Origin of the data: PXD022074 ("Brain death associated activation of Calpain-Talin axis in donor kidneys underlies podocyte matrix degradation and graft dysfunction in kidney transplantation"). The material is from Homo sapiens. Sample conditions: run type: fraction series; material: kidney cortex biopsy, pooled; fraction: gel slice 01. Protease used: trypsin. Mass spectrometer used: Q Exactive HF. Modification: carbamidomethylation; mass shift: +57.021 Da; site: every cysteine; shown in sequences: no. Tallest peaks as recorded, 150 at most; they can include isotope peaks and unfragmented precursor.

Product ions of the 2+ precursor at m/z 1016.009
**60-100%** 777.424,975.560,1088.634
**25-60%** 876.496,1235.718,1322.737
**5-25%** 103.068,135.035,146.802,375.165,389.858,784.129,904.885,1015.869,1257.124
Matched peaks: 777.42 y7, 876.50 y8, 975.56 y9, 1088.63 y10, 1235.72 y11, 1322.74 y12, 375.17 int(PYN)
Proposed peptide: SCSPYNSFIVVSMLSAIR
Confidence: good, 90%
Elemental formula: C89H143N23O27S2; Calculated monoisotopic mass: 2029.9965 Da; Explained intensity: 70%; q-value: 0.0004